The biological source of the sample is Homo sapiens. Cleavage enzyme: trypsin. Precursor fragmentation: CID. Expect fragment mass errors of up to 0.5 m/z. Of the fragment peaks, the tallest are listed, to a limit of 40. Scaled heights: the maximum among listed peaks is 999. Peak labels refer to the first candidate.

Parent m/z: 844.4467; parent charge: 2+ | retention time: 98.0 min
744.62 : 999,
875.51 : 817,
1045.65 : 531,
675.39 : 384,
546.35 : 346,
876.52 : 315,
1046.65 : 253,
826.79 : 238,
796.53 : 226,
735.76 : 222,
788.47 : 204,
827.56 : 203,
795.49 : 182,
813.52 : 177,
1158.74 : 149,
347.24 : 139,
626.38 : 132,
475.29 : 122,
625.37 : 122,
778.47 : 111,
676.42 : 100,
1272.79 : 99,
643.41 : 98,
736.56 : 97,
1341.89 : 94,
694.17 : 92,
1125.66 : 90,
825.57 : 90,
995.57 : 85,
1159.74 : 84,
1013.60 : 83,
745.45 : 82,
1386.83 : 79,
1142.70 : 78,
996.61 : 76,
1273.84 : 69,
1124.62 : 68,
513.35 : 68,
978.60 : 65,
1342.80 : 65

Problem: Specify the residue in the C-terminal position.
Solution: The residue is lysine (K).

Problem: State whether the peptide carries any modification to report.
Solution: Yes, acetylation on K7.

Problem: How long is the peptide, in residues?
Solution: A total of 15 residues.

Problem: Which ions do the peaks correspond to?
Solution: 347.24 y3 +AEK; 475.29 y4 +Q; 546.35 y5 +A; 675.39 y6 +E; 788.47 y7 +L; 875.51 y8 +S; 1045.65 y9 +K[+42.0106]; 1158.74 y10 +L; 1272.79 y11 +N; 1386.83 y12 +N; 694.17 y12++; 744.62 y13++ +T; 643.41 b6; 813.52 b7 +K[+42.0106]; 1013.60 b9 +SL; 1142.70 b10 +E; 1341.89 b12 +AQ; 513.35 b5-NH3; 625.37 b6-H2O; 626.38 b6-NH3; 795.49 b7-H2O; 796.53 b7-NH3; 995.57 b9-H2O; 1124.62 b10-H2O; 1125.66 b10-NH3; 676.42 y6 isotope; 876.52 y8 isotope; 1046.65 y9 isotope; 1159.74 y10 isotope; 1273.84 y11 isotope; 1342.80 b12 isotope

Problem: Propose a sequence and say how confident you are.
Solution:
1) TVTNNLK[+42.0106]SLEAQAEK (fairly high)